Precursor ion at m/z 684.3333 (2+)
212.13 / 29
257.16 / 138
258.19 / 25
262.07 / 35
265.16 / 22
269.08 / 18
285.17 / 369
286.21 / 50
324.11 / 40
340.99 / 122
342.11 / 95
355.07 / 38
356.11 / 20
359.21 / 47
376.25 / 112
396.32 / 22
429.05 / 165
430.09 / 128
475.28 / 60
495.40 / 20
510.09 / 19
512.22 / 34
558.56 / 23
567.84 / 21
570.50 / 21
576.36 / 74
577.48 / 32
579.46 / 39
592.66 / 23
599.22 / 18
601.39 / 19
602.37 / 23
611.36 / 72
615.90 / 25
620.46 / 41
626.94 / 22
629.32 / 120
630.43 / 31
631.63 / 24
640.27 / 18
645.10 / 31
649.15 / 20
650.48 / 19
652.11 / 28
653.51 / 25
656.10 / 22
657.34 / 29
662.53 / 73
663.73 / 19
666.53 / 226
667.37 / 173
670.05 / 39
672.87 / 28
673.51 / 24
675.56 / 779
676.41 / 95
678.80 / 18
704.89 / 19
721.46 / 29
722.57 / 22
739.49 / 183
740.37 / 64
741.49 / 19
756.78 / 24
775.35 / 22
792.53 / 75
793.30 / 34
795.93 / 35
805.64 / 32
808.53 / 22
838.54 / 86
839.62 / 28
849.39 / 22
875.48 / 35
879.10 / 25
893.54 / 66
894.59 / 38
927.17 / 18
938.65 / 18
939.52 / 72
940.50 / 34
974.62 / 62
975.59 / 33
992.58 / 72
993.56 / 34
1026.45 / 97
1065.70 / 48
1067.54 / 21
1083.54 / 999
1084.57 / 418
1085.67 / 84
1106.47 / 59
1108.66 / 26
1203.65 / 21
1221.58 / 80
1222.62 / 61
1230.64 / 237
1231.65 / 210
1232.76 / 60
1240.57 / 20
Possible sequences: {"HFGSTVYTVNDK": "99%"}
Modifications: none
Formula: C61H90N16O20
Mass error: +0.2 ppm
Explained intensity: 67%
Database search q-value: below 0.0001
Protein match: Uncharacterized protein (NWMN_2434, A0A0H3KAH3)
Species: Staphylococcus aureus
Order not shown by the fragments: none
Matched peaks: 376.25 y3, 475.28 y4, 576.36 y5, 739.49 y6, 838.54 y7, 939.52 y8, 1026.45 y9, 1083.54 y10, 1230.64 y11, 285.17 b2, 429.05 b4, 629.32 b6, 792.53 b7, 893.54 b8, 992.58 b9, 1106.47 b10, 1221.58 b11, 359.21 y3-NH3, 721.46 y6-H2O, 324.11 b3-H2O, 512.22 b5-H2O, 611.36 b6-H2O, 875.48 b8-H2O, 1203.65 b11-H2O, 257.16 a2, 675.56 p-H2O++, 577.48 y5 isotope, 630.43 b6 isotope, 740.37 y6 isotope, 839.62 y7 isotope, 894.59 b8 isotope, 940.50 y8 isotope, 993.56 b9 isotope, 1084.57 y10 isotope, 1222.62 b11 isotope, 1231.65 y11 isotope

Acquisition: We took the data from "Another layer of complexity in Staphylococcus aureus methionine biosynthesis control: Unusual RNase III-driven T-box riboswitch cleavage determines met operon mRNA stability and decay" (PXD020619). The material is from Staphylococcus aureus subsp. aureus str. Newman. Recorded for this sample: strain: Newman; material: cells; medium: chemically defined medium without methionine; treatment: methionine addition after methionine deprivation; dose: 10 mM methionine; time: 60 min after methionine addition; method: Orbitrap Elite, label-free. Proteins were proteolysed with trypsin. The technique used to fragment the peptides was CID. Fragment masses are of low resolution, good to about 0.5 m/z.